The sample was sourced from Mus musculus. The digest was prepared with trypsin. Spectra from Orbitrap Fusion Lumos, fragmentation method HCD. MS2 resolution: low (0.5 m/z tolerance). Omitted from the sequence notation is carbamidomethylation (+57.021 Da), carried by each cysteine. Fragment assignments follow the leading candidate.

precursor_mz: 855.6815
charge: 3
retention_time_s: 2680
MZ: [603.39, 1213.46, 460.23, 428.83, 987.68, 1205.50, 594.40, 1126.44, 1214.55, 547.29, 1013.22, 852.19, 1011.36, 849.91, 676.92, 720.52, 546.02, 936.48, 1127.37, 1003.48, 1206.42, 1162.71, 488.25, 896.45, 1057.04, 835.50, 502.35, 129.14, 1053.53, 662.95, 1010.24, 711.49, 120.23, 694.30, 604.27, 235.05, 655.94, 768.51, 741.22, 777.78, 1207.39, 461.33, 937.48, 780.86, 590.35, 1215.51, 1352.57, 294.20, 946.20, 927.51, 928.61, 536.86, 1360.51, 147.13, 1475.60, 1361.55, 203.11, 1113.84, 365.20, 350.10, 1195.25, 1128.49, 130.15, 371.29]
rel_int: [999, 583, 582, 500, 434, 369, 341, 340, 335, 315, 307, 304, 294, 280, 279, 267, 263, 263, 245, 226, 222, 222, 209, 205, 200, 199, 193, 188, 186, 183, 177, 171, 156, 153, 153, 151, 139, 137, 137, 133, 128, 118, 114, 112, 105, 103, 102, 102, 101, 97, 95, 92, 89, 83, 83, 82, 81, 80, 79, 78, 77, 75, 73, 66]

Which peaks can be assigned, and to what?
120.23 F immonium; 129.14 a1 or y1-H2O; 147.13 y1; 294.20 b2; 365.20 b3; 371.29 b7(2+); 428.83 b8(2+); 460.23 y4; 461.33 y4+i; 502.35 b9(2+); 546.02 b10(2+); 547.29 y5; 594.40 b11-H2O(2+); 603.39 b11(2+); 676.92 b12(2+); 694.30 y6; 711.49 b13-H2O(2+); 720.52 b13(2+); 741.22 b7; 777.78 b14(2+); 835.50 b15(2+); 849.91 prec-H2O(3+); 896.45 y8; 927.51 b17-H2O(2+); 936.48 b17(2+); 1003.48 b9; 1010.24 b18(2+); 1011.36 y9; 1053.53 b19(2+); 1126.44 y10; 1127.37 y10+i; 1205.50 b11; 1206.42 b11+i; 1213.46 y11; 1214.55 y11+i; 1352.57 b12; 1360.51 y12; 1361.55 y12+i; 1475.60 y13

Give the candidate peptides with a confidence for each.
RHASSSDDFSDFSDDSDFSPSEK [0.99]

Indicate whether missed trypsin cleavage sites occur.
1 in total, after R1.